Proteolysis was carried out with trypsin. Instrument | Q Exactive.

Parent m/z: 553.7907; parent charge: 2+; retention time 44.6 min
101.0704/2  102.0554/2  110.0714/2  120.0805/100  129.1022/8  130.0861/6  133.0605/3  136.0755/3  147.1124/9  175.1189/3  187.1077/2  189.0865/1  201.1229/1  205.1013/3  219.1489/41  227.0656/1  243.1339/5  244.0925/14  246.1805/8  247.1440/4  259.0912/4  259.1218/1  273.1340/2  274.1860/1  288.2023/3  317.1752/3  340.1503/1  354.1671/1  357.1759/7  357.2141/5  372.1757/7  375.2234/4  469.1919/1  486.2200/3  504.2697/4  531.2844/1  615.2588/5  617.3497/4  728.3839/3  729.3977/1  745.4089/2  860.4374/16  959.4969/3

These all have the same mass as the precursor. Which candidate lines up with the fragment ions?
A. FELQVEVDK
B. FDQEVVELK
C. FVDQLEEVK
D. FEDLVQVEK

(C)
For the b and y ions, the match counts are 2 for A, 2 for B, 9 for C and 3 for D.

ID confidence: confident, 99%
Interpreted peaks: 147.1124 y1, 246.1805 y2, 375.2234 y3, 504.2697 y4, 617.3497 y5, 745.4089 y6, 860.4374 y7, 959.4969 y8, 247.1440 b2, 129.1022 y1-H2O, 130.0861 y1-NH3, 357.2141 y3-H2O, 728.3839 y6-NH3, 219.1489 a2, 243.1339 LE internal, 244.0925 DQ internal, 259.0912 EE internal, 354.1671 LEE-H2O internal, 357.1759 DQL internal, 372.1757 LEE internal, 486.2200 DQLE internal, 101.0704 immonium Q, 102.0554 immonium E, 120.0805 immonium F